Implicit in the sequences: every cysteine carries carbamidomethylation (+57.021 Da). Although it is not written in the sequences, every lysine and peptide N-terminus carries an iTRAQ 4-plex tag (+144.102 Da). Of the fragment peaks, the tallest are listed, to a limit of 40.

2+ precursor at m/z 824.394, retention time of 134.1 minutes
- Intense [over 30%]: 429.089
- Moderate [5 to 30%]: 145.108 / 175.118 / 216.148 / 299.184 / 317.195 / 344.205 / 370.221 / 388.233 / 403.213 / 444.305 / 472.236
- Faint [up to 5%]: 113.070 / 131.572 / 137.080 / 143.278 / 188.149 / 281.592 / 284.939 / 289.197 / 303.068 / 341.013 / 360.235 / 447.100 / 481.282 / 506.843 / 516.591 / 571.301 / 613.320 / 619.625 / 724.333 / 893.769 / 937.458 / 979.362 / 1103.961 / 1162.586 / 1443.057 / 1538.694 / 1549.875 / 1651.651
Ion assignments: 145.108 (intact tag) | 175.118 (y1+) | 188.149 (a1+) | 216.148 (b1+) | 289.197 (a2+) | 299.184 (b2-H2O+) | 317.195 (b2+) | 360.235 (a3+) | 370.221 (b3-H2O+) | 388.233 (b3+) | 403.213 (y3+) | 472.236 (y4-H3PO4+) | 571.301 (y5-H3PO4+) | 937.458 (y8-H3PO4+) | 1162.586 (y10-H3PO4+)
Possible identities:
1. ATAPQTQHVS(+79.97)PMR (prob. 99%)
Calculated monoisotopic mass: 1646.7722 Da
Explained intensity: 39%
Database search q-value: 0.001
From protein: Elongation factor 1-delta (EEF1D, P29692)
Residues: 124-136
Organism: Homo sapiens
Observed mass: 1646.773 Da
Order taken from the database: P4-S10, P11-M12

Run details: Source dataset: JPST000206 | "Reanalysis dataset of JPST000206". The sample analysed here came from Homo sapiens. Recorded for this sample: strain: HCT116; material: cells; extract: IMAC phosphopeptide enrichment; itraq mix: metastatic clone (116, 117) and non-metastatic parent clone (114, 115). Proteins were proteolysed with trypsin. The data come from LTQ Orbitrap Velos.